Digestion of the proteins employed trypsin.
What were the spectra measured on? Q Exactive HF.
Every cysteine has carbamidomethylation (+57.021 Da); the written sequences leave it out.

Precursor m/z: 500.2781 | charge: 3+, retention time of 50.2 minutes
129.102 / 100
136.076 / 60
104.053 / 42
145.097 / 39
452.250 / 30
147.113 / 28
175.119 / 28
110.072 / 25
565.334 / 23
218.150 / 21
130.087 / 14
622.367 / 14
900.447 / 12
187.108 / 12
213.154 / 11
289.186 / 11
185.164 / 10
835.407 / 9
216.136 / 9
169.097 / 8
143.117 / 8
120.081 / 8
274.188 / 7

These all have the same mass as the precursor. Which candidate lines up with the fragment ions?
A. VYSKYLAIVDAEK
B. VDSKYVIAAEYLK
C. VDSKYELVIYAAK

Answer: C

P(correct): 0.99
Matched peaks: 129.102 is y_1-H2O, 130.087 is y_1-NH3, 136.076 is immonium Y, 145.097 is y_3++, 147.113 is y_1, 187.108 is a_2, 216.136 is SK internal, 218.150 is y_2, 289.186 is y_3, 452.250 is y_4, 565.334 is y_5